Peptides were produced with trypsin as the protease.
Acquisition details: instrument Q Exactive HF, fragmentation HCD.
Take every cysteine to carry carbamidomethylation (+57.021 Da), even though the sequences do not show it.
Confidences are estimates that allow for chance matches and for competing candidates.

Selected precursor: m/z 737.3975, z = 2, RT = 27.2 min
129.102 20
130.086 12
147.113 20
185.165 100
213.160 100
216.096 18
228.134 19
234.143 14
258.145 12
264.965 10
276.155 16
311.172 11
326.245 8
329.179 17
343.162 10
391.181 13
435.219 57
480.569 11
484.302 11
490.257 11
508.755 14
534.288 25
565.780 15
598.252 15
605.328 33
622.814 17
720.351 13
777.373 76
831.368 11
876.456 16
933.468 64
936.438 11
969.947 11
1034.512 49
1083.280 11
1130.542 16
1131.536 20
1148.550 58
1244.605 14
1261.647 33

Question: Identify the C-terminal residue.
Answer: That is lysine (K).

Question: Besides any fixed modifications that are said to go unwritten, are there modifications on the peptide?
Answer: No modification to report.

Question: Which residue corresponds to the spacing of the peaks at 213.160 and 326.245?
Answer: Observed difference: 113.085. Matching residue: leucine or isoleucine (L/I). Residue mass: 113.084.

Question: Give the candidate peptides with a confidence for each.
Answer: IVINTGVGDAVSNSK
Match probability: 99%

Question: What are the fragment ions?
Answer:
129.102 y1-H2O
130.086 y1-NH3
147.113 y1
185.165 a2
213.160 b2
216.096 NT internal
228.134 IN internal
234.143 y2
258.145 TGV internal
311.172 INT-H2O internal
326.245 b3
329.179 INT internal
343.162 VGDA internal
435.219 y4
508.755 y11-H2O^2+
534.288 y5
565.780 y12-H2O^2+
605.328 y6
622.814 y13-NH3^2+
720.351 y7
777.373 y8
876.456 y9
933.468 y10
1034.512 y11
1130.542 y12-H2O
1131.536 y12-NH3
1148.550 y12
1244.605 y13-NH3
1261.647 y13

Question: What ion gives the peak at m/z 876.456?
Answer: The m/z 876.456 peak is y9, meaning the last 9 residues (VGDAVSNSK), charge 1+.